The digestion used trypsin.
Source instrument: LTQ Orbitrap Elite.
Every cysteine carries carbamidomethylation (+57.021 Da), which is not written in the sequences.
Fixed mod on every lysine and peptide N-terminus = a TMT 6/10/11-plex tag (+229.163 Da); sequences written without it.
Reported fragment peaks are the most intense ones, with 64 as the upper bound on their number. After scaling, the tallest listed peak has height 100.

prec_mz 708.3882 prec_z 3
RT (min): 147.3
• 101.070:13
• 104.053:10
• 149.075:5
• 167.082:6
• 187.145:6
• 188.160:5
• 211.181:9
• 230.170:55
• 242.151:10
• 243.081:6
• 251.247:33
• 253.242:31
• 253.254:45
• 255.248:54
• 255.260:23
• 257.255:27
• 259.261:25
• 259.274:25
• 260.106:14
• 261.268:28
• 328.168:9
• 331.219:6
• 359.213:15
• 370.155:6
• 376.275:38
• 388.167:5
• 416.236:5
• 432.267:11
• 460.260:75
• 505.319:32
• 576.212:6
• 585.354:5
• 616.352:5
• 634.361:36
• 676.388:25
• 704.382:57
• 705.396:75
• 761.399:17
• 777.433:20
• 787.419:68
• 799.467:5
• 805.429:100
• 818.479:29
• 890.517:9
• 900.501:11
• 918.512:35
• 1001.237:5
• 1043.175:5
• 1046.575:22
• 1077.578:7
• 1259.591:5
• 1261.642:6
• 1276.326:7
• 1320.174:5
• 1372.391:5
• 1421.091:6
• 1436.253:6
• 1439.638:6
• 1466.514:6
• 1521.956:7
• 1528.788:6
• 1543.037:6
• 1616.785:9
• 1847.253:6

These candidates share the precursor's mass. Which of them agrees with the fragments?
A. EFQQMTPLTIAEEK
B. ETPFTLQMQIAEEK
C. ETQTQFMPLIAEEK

Option B, ETPFTLQMQIAEEK. b and y ions that find a matching peak: 7 for A, 12 for B and 7 for C.

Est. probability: 99%
Peak annotations: [(376.275, "y1+"), (505.319, "y2+"), (634.361, "y3+"), (705.396, "y4+"), (818.479, "y5+"), (1077.578, "y7+"), (359.213, "b1+"), (460.260, "b2+"), (704.382, "b4+"), (805.429, "b5+"), (918.512, "b6+"), (1046.575, "b7+"), (616.352, "y3-H2O+"), (787.419, "b5-H2O+"), (900.501, "b6-H2O+"), (331.219, "a1+"), (432.267, "a2+"), (676.388, "a4+"), (777.433, "a5+"), (890.517, "a6+"), (242.151, "LQ internal"), (260.106, "QM internal"), (388.167, "QMQ internal"), (101.070, "imm(Q)"), (104.053, "imm(M)"), (230.170, "whole tag")]